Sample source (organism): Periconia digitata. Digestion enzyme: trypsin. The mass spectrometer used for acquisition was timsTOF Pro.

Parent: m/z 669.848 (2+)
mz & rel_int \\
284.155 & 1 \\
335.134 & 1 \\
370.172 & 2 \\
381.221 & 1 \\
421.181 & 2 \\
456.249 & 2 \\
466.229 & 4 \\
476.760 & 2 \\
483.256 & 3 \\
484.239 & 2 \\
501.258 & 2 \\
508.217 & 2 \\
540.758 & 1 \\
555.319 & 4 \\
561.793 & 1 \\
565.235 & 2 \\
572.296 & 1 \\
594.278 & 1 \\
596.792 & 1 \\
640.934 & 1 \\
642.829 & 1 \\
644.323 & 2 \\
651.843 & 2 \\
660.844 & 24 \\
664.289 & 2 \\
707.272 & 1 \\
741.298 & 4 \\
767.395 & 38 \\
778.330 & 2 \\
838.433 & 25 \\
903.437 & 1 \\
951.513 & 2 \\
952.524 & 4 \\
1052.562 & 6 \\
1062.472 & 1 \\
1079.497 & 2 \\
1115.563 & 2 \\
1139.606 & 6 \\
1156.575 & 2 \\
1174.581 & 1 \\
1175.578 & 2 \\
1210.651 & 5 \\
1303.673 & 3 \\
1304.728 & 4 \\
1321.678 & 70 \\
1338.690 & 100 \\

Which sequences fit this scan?
1. QASTLAPDHASIK: very high

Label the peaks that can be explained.
b4-H2O (370.172), APDH internal (421.181), b5-H2O (483.256), b5-NH3 (484.239), b5 (501.258), y5 (555.319), y11-NH3++ (561.793), b6 (572.296), b12++ (596.792), precursor-H2O++ (660.844), y7 (767.395), y8 (838.433), y9 (951.513), y10 (1052.562), b11-NH3 (1062.472), b11 (1079.497), b12-H2O (1174.581), precursor (1338.690)

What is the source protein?
UNC-45/Cro1/She4 central domain-containing protein (PDIGIT_LOCUS1005, A0A9W4U428), residues 35 to 47.

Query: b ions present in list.
b5, b6, b11 and b12.

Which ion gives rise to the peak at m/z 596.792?
m/z 596.792 represents b12++, namely the first 12 residues (QASTLAPDHASI), charge 2+.

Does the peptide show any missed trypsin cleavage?
There are none.